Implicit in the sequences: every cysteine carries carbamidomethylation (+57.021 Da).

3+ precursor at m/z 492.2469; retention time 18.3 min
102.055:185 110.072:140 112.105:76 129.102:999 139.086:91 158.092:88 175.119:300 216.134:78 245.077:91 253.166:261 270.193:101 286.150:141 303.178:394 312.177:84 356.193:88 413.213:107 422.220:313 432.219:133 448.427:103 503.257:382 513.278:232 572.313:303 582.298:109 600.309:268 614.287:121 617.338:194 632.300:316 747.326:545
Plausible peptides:
* LRENSKDEAEQR, 99%
Modified residues: none
Molecular formula: C58H99N21O24
Calculated monoisotopic mass: 1473.7172 Da
Error: +1.1 ppm
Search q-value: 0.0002
Measured neutral mass: 1473.719 Da
Order not shown by the fragments: L1-R2, E3-N4
Fragment matches: y6 = 747.326 | y2 = 303.178 | y4 = 503.257 | y5 = 632.300 | b7++ = 422.220 | a5 = 572.313 | y1 = 175.119 | b5 = 600.309 | b2-NH3 = 253.166 | b4 = 513.278 | immonium E = 102.055 | y2-NH3 = 286.150 | y3 = 432.219 | y5-H2O = 614.287 | b5-H2O = 582.298 | b7-H2O++ = 413.213 | b2 = 270.193 | DE internal = 245.077 | b6-NH3++ = 356.193 | y1-NH3 = 158.092 | SK internal = 216.134

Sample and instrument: This one is from Synechococcus elongatus PCC 7942 = FACHB-805. The study examines how thylakoid membranes and photosynthetic complexes are formed in the cyanobacterium Synechococcus elongatus PCC 7942. Thylakoid biogenesis was modulated by light: cultures were grown 14 days under growth light or high light, then the high-light culture was moved to low light for 5 days. Thylakoid membrane proteomes were compared across these stages by label-free quantification. Sample conditions: strain: PCC 7942; material: isolated thylakoid membranes; genotype: wild type; medium: BG11; treatment: growth light (40 µmol photons m-2 s-1); time: 14 days. Digestion protease: trypsin. MS instrument: Q Exactive.